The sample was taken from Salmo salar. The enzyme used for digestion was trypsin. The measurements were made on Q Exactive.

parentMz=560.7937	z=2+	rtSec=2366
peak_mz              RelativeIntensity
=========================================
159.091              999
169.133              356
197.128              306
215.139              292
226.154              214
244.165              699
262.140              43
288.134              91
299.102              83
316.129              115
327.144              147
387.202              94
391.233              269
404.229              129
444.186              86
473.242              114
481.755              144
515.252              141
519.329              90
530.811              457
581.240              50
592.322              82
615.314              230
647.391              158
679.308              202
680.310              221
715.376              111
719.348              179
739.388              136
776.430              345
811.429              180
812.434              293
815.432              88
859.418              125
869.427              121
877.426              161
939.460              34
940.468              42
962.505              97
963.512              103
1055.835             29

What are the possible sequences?
GTWEQKFPK
Conf.: confident, 99%

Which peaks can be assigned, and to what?
* 159.091 = imm(W)
* 226.154 = y2-H2O
* 244.165 = y2
* 288.134 = int TW
* 316.129 = int WE
* 327.144 = b3-H2O
* 391.233 = y3
* 404.229 = int QKF
* 444.186 = int WEQ
* 473.242 = y7-NH3++
* 481.755 = y7++
* 519.329 = y4
* 647.391 = y5
* 776.430 = y6
* 859.418 = b7-H2O
* 877.426 = b7
* 962.505 = y7
* 963.512 = y7 13C

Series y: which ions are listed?
y2, y3, y4, y5, y6 and y7.

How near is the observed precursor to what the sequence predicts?
Error in ppm: +1.4 (calculated m/z 560.7929).

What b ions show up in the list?
b7.